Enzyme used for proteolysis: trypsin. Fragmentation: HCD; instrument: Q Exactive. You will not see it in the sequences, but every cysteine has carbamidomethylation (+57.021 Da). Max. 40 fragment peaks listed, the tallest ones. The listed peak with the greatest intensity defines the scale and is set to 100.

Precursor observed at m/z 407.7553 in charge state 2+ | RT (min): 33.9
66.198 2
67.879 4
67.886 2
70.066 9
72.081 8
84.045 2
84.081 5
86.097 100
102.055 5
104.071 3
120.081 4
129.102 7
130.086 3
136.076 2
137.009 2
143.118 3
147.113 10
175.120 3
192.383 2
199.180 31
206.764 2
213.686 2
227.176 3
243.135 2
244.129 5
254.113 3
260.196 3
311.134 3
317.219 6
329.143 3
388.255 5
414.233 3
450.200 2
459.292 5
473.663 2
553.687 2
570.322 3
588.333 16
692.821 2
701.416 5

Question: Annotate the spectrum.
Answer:
y1 +K	147.113
y2 +L	260.196
y3 +G	317.219
y4 +A	388.255
y5 +A	459.292
y6 +E	588.333
y7 +I	701.416
b2 +LI	227.176
y1-H2O	129.102
y1-NH3	130.086
y6-H2O	570.322
a2	199.180
IE internal	243.135
EAAG internal	329.143
immonium E-H2O	84.045
immonium K-NH3	84.081
immonium L/I	86.097
immonium E	102.055

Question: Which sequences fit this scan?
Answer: LIEAAGLK, probability 0.99

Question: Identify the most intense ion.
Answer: Peak at m/z 86.097, assigned immonium L/I: the immonium ion of leucine or isoleucine.

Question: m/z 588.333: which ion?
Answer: You are looking at y6 at m/z 588.333, which corresponds to the last 6 residues (EAAGLK), charge 1+.

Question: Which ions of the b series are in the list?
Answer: b2.

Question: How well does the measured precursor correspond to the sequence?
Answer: The calculated value is m/z 407.7553, and the resulting error is +0.1 ppm.